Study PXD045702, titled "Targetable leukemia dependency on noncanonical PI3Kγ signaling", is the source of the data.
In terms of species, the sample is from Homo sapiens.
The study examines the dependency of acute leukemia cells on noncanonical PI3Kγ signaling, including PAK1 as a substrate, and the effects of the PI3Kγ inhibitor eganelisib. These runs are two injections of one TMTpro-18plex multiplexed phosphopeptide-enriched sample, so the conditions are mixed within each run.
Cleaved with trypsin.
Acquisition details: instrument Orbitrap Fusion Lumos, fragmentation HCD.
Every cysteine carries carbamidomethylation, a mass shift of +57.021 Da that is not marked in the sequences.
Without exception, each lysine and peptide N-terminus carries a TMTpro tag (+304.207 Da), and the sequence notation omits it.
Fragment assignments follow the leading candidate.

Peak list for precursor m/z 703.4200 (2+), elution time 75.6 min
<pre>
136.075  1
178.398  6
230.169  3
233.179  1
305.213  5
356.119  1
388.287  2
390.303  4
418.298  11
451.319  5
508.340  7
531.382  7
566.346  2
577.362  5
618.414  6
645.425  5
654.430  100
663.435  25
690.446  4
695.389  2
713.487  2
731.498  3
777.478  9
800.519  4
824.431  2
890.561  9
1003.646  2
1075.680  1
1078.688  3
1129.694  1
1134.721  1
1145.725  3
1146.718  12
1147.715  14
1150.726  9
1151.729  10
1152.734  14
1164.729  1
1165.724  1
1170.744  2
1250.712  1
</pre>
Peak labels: {"y1 +K": 451.319, "y2 +G": 508.340, "b1 +L": 418.298, "b2 +L": 531.382, "b3 +S": 618.414, "b4 +I": 731.498, "y3-H3PO4": 577.362, "y4-H3PO4": 690.446, "y5-H3PO4": 777.478, "y6-H3PO4": 890.561, "b4-H2O": 713.487, "b5-H3PO4": 800.519, "a1": 390.303, "parent-H3PO4 2+": 654.430, "intact tag": 305.213}
Potential peptides:
1. LLSIS(+79.97)GK 0.70
2. LLSLS(+79.97)GK 0.25
Mass alone cannot separate the I and L versions.
Measured neutral mass: 1404.825 Da